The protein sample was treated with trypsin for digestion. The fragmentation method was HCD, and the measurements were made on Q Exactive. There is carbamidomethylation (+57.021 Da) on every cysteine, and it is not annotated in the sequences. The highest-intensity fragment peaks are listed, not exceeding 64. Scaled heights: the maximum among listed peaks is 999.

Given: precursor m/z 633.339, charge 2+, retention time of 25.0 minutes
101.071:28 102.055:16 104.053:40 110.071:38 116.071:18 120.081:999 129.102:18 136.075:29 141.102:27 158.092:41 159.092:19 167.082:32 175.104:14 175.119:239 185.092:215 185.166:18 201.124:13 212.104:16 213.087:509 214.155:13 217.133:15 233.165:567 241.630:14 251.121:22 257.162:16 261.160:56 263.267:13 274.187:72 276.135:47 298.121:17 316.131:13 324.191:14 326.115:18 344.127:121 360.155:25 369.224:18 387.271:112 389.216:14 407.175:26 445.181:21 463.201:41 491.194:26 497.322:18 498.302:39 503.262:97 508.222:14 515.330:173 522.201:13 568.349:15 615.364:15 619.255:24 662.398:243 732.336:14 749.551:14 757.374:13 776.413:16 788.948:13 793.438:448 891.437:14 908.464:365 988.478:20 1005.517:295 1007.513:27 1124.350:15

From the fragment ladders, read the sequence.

The precursor appears at m/z 633.339 with charge 2+; its neutral mass is 1264.663 Da.

Stepping through the y ions from the C-terminus, beginning from water plus a proton (19.018):
y1 175.119: +156.101 = R
y2 274.187: +99.068 = V
y3 387.271: +113.084 = L/I
y4 515.330: +128.059 = Q
y5 662.398: +147.068 = F
y6 793.438: +131.040 = M
y7 908.464: +115.026 = D
y8 1005.517: +97.053 = P
Remaining mass between the last y ion and MH+: 260.15 = a mass that would fit F + L/I

Reading, N- to C-terminus: {260.15}PDMFQLVR (unresolved stretches are given as masses). L is written for L/I.

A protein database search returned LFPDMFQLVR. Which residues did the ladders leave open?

260.15: LF, 260.152 by calculation
Peptide mass: 1264.664 Da (calculated).

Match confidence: 0.99
Peak annotations: 101.071: Imm-Q, 104.053: Imm-M, 120.081: Imm-F, 158.092: y1-NH3+, 175.119: y1+, 185.092: int(PD-CO), 213.087: int(PD), 233.165: a2+, 257.162: y2-NH3+, 261.160: b2+, 274.187: y2+, 276.135: int(FQ), 344.127: int(PDM), 360.155: int(FPD), 387.271: y3+, 389.216: int(FQL), 407.175: int(MFQ), 491.194: int(FPDM), 497.322: y4-H2O+, 498.302: y4-NH3+, 503.262: y8++, 515.330: y4+, 522.201: int(DMFQ), 619.255: int(PDMFQ), 662.398: y5+, 732.336: int(PDMFQL), 776.413: y6-NH3+, 793.438: y6+, 891.437: y7-NH3+, 908.464: y7+, 1005.517: y8+